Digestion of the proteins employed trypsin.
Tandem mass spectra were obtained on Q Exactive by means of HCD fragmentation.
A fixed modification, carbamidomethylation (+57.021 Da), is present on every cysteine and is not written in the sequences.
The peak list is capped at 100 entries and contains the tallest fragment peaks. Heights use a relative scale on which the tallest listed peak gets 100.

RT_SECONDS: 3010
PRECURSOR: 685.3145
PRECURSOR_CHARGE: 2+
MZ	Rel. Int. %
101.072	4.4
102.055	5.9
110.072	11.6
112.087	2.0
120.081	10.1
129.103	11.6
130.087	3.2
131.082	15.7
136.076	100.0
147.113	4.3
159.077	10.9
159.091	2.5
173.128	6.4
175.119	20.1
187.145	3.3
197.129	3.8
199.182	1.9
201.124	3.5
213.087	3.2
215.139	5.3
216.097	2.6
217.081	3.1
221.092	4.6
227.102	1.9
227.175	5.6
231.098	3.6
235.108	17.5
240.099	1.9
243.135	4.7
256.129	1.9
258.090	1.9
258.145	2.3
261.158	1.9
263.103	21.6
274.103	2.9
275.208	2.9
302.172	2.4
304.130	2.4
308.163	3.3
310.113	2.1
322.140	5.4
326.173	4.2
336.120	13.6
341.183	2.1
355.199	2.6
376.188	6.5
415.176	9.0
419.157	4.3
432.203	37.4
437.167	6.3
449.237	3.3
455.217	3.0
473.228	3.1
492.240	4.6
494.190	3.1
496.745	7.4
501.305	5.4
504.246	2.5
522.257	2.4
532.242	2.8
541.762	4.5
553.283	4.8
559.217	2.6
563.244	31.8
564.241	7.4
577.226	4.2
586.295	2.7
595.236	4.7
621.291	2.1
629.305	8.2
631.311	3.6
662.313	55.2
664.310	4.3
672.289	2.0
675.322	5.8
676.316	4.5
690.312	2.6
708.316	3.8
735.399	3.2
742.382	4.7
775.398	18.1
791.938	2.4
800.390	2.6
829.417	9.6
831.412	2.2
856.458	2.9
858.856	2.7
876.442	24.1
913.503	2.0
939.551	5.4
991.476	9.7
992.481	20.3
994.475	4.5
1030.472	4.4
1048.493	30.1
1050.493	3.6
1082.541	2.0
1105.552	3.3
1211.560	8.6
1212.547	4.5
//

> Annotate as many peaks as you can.
112.087 = R-NH3 immonium | 131.082 = a2 | 136.076 = Y immonium | 159.077 = b2 | 175.119 = y1 | 187.145 = int TI-CO | 197.129 = int TI-H2O | 215.139 = int TI | 217.081 = int DT | 221.092 = int YG | 235.108 = int AY | 258.090 = int PC | 274.103 = int GDT | 304.130 = b3-H2O | 322.140 = b3 | 336.120 = int YGD | 415.176 = y3-NH3 | 432.203 = y3 | 437.167 = int YGDT | 494.190 = b5 | 563.244 = y4 | 577.226 = b6-H2O | 595.236 = b6 | 662.313 = y5 | 676.316 = precursor-H2O²⁺ | 690.312 = b7-H2O | 708.316 = b7 | 775.398 = y6 | 876.442 = y7 | 991.476 = y8 | 1048.493 = y9 | 1211.560 = y10

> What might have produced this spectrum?
- SAYGDTIVMPCR | secure, 99%